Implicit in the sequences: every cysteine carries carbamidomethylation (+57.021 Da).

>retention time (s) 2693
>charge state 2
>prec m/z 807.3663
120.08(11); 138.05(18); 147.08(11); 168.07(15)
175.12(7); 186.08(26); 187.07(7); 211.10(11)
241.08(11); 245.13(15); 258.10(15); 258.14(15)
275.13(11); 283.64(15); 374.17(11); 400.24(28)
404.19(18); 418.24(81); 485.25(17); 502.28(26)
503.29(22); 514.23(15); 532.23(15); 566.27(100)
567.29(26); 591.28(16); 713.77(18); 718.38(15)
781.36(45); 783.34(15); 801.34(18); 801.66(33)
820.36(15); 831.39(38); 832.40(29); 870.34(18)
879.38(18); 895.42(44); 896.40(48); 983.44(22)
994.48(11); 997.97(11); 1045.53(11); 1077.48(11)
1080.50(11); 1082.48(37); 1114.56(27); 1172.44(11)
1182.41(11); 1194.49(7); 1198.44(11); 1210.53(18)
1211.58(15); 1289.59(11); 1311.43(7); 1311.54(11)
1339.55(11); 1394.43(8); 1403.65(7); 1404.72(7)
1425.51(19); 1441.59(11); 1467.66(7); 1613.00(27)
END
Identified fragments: 147.08 is y1 +Q, 275.13 is y2 +Q, 532.23 is y4 +QE, 1077.48 is y9, 245.13 is b2 +LM, 374.17 is b3 +E, 870.34 is b7, 1082.48 is b9 +LV, 1210.53 is b10 +Q, 1467.66 is b12 +EQ, 514.23 is y4-H2O, 1403.65 is b12-CH4SO
Sequence: LMEYGEM[Oxidation]LVQEQQ, 0.65

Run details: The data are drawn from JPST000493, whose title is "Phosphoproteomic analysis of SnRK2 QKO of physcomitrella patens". Sample details: organism: Physcomitrella patens. The digesting enzyme was trypsin. Recorded on TripleTOF 5600.